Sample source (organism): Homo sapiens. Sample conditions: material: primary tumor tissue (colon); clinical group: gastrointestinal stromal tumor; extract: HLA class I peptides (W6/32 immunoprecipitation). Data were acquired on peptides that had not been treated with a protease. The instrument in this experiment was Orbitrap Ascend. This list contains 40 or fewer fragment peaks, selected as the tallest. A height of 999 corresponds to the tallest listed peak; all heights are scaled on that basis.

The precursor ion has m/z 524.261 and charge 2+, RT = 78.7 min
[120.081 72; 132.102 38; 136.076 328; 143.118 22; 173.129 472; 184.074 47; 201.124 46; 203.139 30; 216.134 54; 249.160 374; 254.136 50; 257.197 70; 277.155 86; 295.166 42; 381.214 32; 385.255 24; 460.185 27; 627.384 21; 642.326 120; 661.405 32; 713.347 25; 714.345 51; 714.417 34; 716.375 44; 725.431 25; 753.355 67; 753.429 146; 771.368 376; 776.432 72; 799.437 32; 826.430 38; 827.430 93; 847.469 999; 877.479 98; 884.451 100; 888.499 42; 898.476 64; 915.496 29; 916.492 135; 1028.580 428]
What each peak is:
381.214  y3
642.326  y6
771.368  y7
884.451  y8
277.155  b2
753.355  y7-H2O
249.160  a2
120.081  F immonium
136.076  Y immonium
Best hit: YLEGGFSKF
ID confidence: confident, 99%
Mods: none
Formula: C51H70N10O14
Monoisotopic mass: 1046.5073 Da
Share of listed intensity explained: 32%
Cleavages seen: 4 of 8
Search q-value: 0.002
From protein: Dual specificity protein phosphatase 6 (DUSP6, Q16828)
Residues: 131-139
Species: Homo sapiens
Precursor neutral mass: 1046.507 Da
Residues the ladder does not order: G4-F6, S7-F9
Apparently also in the isolation window: SIADRPLYL [z=2] - y1 132.102, b2 201.124, y2 295.166, y5 661.405, b7 753.429, y6 776.432, y7 847.469, b8 916.492